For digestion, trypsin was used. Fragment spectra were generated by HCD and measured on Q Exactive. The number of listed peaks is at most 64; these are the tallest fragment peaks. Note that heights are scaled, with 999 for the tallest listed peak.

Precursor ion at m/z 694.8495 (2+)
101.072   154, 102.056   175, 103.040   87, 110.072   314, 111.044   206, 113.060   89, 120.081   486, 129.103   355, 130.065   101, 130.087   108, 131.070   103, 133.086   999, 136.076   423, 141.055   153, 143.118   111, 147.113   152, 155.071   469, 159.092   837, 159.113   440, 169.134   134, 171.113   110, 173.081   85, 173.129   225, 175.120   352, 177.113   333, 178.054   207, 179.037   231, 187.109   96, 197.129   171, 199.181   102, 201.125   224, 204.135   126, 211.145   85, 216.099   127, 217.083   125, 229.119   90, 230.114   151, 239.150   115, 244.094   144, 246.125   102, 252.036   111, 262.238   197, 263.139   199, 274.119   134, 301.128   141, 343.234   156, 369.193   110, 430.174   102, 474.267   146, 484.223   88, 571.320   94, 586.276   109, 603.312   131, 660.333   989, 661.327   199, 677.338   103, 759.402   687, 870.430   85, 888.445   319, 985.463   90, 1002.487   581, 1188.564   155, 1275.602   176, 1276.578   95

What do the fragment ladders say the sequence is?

Precursor at m/z 694.8495 and 2+, hence neutral mass 1387.684 Da.

y series read C-terminus first; origin at water plus a proton (19.018):
y1 175.120: +156.102 = R
y? 474.267: +299.147 = maybe L/I + W; order not shown
y? 603.312: +129.045 = E
y? 660.333: +57.021 = G
y? 759.402: +99.069 = V
y? 888.445: +129.043 = E
y? 1002.487: +114.042 = N
y? 1188.564: +186.077 = W
y? 1275.602: +87.038 = S
The whole peptide (MH+) lies 113.09 above the last y ion, matching L/I

That gives LSWNEVGE[299.147]R; these steps do not settle the rest. Mass does not tell L from I, so L stands for either.

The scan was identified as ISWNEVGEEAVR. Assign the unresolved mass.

299.147: EAV, 299.148 by calculation
The peptide's calculated mass is 1387.673 Da.

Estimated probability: 99%
Ion assignments:
102.056  Imm-E
159.092  Imm-W
173.129  a2
175.120  y1
201.125  b2
369.193  b3-H2O
430.174  internal WNE
474.267  y4
484.223  b4-NH3
603.312  y5
660.333  y6
759.402  y7
870.430  y8-H2O
888.445  y8
985.463  y9-NH3
1002.487  y9
1188.564  y10
1275.602  y11